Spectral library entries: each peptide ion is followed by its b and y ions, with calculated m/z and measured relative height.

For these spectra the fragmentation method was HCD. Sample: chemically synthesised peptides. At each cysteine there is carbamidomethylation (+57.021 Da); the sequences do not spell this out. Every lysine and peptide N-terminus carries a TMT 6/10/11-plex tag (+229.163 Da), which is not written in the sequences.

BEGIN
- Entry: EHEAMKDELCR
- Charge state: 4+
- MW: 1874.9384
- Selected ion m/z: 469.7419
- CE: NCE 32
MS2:
626.323[100] y8++
590.804[74] y7++
496.272[73] b2
313.161[67] b3++
348.679[48] b4++
525.284[46] y6++
248.639[45] b2++
690.844[38] y9++
359.213[35] b1
692.303[21] y5
577.276[18] y4
448.234[17] y3
433.897[14] b7+++
175.119[11] y1
395.555[10] b6+++
476.911[8] b8+++
625.314[8] b3
696.351[8] b4
335.150[6] y2
506.585[5] y10+++
714.863[3] b8++
567.950[2] b10+++
592.829[2] b6++
650.342[2] b7++
414.200[1] b5++
514.606[1] b9+++
771.405[1] b9++
END

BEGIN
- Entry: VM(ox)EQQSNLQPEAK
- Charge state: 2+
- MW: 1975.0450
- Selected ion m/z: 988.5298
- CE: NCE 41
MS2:
673.408[100] y4
447.313[38] y2
329.239[34] b1
376.276[32] y1
801.467[7] y5
576.355[6] y3
476.274[5] b2
605.317[5] b3
733.375[5] b4
914.551[5] y6
1062.509[5] b7
1028.594[4] y7
1115.626[4] y8
861.434[3] b5
1175.593[2] b8
1243.684[2] y9
END

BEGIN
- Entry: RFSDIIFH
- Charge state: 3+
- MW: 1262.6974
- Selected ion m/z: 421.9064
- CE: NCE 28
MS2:
156.077[100] y1
368.203[68] b4++
481.287[56] b6++
424.745[38] b5++
554.821[30] b7++
848.483[21] b5
961.567[19] b6
735.399[15] b4
303.145[13] y2
416.229[8] y3
529.313[3] y4
193.639[2] b1++
644.340[1] y5
END

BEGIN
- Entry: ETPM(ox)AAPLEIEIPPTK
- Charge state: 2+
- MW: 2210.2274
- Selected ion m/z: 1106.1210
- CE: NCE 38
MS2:
671.429[100] y4
460.260[17] b2
574.376[14] y3
846.423[13] b6
359.213[12] b1
376.276[10] y1
784.513[6] y5
775.386[5] b5
477.323[3] y2
704.349[3] b4
913.556[2] y6
1185.602[2] b9
1365.819[2] y10
1026.640[1] y7
1427.729[1] b11
END

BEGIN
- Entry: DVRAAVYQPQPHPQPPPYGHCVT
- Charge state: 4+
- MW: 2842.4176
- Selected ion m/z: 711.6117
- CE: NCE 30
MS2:
606.327[100] b14+++
679.375[72] b10++
796.431[66] b12++
776.741[46] b19+++
110.071[38] immonium H
566.819[35] b8++
1027.467[33] y9
531.290[31] b12+++
908.986[29] b14++
345.197[28] b1
514.237[25] y9++
822.427[14] b20+++
626.793[12] y11++
379.165[10] y3
757.734[10] b18+++
638.678[8] b15+++
930.414[8] y8
502.790[6] b7++
833.750[6] y22+++
727.901[5] b11++
833.361[5] y7
563.641[4] b13+++
615.346[4] b9++
671.029[4] b16+++
1357.743[4] b10
300.687[3] b3++
465.711[3] y8++
573.245[3] y5
1132.631[3] b8
1164.608[3] b19++
1252.578[3] y11
219.134[2] y2
421.258[2] b6++
743.848[2] y13++
856.404[2] y15++
371.724[1] b5++
703.379[1] b17+++
844.957[1] b13++
END

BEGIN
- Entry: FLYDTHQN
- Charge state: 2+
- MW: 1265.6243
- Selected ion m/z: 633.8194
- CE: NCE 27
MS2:
567.793[100] b7++
768.413[65] b4
869.461[35] b5
503.763[34] b6++
499.226[32] y4
261.119[30] y2
1006.520[28] b6
398.178[11] y3
377.239[6] b1
653.386[3] b3
END

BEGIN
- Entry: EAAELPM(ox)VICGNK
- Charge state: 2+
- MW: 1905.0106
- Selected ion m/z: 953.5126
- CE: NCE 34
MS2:
630.330[100] b4
743.414[97] b5
707.371[33] y4
501.287[29] b3
820.455[27] y5
1163.611[27] y8
359.213[24] b1
430.250[24] b2
547.340[19] y3
376.276[17] y1
919.523[9] y6
490.319[8] y2
582.309[5] y8++
1276.695[5] y9
987.502[4] b7
1086.570[4] b8
1199.654[4] b9
840.466[3] b6
1066.559[3] y7
1405.738[2] y10
1476.775[2] y11
END

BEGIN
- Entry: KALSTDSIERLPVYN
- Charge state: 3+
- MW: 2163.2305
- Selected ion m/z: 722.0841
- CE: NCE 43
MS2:
537.832[100] b6++
581.348[82] b7++
329.736[47] b2++
294.218[38] b1++
702.411[31] b9++
386.278[30] b3++
587.428[28] b1
637.890[25] b8++
296.124[21] y2
133.061[20] y1
429.794[16] b4++
1090.589[12] y9
480.318[8] b5++
492.245[8] y4
761.430[7] y6
780.461[7] b10++
771.549[5] b3
1003.557[5] y8
858.581[4] b4
1161.688[4] b7
END

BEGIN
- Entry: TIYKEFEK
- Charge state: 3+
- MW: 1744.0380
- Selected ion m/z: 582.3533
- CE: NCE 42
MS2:
331.218[100] b1
376.276[85] y1
444.302[55] b2
652.387[46] y3
505.318[34] y2
781.429[31] y4
607.365[27] b3
651.379[24] y6++
547.337[19] b5++
707.921[17] y7++
569.847[14] y5++
482.815[10] b4++
685.392[9] b7++
620.871[7] b6++
1138.687[3] y5
1093.666[2] b5
END